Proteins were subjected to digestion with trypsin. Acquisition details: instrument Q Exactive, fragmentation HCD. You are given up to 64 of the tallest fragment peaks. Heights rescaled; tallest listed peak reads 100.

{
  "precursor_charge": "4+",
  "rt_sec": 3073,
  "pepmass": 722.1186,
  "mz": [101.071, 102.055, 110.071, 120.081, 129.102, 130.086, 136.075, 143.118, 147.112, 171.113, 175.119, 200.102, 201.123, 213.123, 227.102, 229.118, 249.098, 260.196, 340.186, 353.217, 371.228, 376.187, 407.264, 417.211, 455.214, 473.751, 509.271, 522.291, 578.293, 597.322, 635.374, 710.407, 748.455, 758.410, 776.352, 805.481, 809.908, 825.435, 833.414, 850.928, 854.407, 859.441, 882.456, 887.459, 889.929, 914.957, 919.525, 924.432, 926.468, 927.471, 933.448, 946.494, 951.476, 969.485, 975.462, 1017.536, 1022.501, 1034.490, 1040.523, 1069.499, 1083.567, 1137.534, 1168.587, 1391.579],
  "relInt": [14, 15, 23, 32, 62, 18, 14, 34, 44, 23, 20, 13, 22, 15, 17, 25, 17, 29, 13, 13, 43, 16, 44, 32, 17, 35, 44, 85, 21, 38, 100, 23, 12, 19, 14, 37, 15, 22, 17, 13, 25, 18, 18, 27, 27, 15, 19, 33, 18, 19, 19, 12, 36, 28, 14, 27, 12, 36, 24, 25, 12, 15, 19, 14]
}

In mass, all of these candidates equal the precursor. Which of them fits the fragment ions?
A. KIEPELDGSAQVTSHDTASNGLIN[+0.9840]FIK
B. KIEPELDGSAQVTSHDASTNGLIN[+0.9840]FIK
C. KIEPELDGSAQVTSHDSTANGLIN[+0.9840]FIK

B.

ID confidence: high
Peaks accounted for:
- 635.37: y5
- 522.29: y4
- 129.10: y1-H2O
- 147.11: y1
- 407.26: y3
- 371.23: b3
- 597.32: b5
- 805.48: y7
- 951.48: b9-H2O
- 143.12: int. GL-CO
- 924.43: b18-H2O 2+
- 120.08: immonium F
- 260.20: y2
- 969.49: b9
- 889.93: b17 2+
- 229.12: int. LD
- 854.41: b16 2+
- 1069.50: b21 2+
- 1040.52: b10
- 710.41: b6
- 110.07: immonium H
- 171.11: int. GL
- 201.12: int. VT
- 825.44: b7
- 919.53: y8
- 1168.59: b11
- 933.45: b18 2+
- 859.44: y16 2+
- 882.46: b8
- 130.09: y1-NH3
- 455.21: int. PELD
- 227.10: int. EP
- 376.19: int. IN[+0.9840]F
- 102.06: immonium E
- 914.96: y17-NH3 2+
- 809.91: y15 2+
- 101.07: immonium Q
- 975.46: b19-NH3 2+
- 340.19: int. IEP
- 200.10: int. AQ
- 850.93: y16-NH3 2+
- 353.22: b3-H2O
- 748.46: y6